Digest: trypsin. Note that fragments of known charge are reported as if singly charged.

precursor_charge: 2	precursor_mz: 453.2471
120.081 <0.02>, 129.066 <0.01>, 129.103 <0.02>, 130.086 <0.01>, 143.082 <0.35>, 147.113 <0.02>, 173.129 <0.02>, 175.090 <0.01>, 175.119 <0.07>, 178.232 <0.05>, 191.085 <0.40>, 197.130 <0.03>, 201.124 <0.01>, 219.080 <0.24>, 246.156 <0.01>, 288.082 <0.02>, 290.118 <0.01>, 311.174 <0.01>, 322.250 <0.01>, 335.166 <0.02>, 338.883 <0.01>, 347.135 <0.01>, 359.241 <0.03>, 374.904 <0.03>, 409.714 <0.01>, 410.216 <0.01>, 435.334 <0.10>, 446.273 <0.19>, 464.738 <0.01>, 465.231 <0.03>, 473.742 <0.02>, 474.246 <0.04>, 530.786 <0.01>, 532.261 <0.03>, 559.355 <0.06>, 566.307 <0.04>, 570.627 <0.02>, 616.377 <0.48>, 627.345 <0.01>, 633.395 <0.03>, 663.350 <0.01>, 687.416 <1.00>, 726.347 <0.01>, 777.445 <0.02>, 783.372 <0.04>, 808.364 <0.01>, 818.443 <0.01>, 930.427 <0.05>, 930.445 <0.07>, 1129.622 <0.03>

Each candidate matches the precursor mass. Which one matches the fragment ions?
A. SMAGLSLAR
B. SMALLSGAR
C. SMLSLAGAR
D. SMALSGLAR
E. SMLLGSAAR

Pick A, SMAGLSLAR. Matched b and y ions: 10 for A, 7 for B, 5 for C, 8 for D and 5 for E.

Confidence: very strong, 99%
Ion assignments:
mz,ion
687.416,y7
616.377,y6
191.085,a2
219.080,b2
446.273,y4
175.119,y1
559.355,y5
359.241,y3
173.129,int LS-CO
290.118,b3
201.124,int LS
129.066,int AG
246.156,y2
347.135,b4